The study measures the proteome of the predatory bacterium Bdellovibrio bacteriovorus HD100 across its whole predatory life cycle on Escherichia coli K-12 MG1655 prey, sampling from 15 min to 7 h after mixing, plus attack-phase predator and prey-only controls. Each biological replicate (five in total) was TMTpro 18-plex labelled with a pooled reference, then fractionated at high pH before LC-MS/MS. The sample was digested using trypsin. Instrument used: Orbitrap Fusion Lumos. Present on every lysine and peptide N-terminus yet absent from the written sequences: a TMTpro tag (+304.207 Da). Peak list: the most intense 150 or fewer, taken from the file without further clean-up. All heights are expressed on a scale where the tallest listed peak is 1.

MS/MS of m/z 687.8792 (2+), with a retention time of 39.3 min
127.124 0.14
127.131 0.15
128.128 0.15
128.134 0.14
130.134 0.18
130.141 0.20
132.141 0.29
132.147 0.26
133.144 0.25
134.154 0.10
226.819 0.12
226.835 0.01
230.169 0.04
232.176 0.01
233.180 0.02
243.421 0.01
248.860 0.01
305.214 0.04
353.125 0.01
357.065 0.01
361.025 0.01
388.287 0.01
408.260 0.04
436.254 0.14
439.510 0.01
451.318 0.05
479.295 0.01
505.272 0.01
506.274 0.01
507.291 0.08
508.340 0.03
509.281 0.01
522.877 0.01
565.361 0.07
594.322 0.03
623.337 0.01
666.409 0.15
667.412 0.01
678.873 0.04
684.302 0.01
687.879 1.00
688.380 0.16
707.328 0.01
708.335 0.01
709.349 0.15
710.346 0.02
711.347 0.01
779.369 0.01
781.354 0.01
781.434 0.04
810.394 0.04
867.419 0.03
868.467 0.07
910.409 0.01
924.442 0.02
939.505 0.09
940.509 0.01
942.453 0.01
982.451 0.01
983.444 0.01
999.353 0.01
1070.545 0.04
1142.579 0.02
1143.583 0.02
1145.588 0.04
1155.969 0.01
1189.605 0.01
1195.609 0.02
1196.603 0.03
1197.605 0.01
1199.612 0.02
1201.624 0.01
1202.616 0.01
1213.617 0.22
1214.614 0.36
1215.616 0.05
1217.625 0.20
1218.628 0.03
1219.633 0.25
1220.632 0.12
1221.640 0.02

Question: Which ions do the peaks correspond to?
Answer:
* 127.12 = reporter ion
* 127.13 = reporter ion
* 128.13 = reporter ion
* 128.13 = reporter ion
* 130.13 = reporter ion
* 130.14 = reporter ion
* 132.14 = reporter ion
* 132.15 = reporter ion
* 133.14 = reporter ion
* 134.15 = reporter ion
* 305.21 = intact tag
* 408.26 = a1
* 436.25 = b1
* 451.32 = y1
* 479.30 = a2
* 507.29 = b2
* 508.34 = y2
* 565.36 = y3
* 594.32 = b3
* 666.41 = y4
* 667.41 = y4 13C
* 678.87 = precursor-H2O++
* 687.88 = precursor++
* 688.38 = precursor++ 13C
* 709.35 = b4
* 710.35 = b4 13C
* 711.35 = b4 13C2
* 781.43 = y5
* 810.39 = b5
* 867.42 = b6
* 868.47 = y6
* 924.44 = b7
* 939.51 = y7
* 940.51 = y7 13C

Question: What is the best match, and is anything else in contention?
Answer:
- MASDTGGK, almost certain, 99%

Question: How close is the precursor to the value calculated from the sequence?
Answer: Theoretical m/z 687.8808; mass error -2.3 ppm.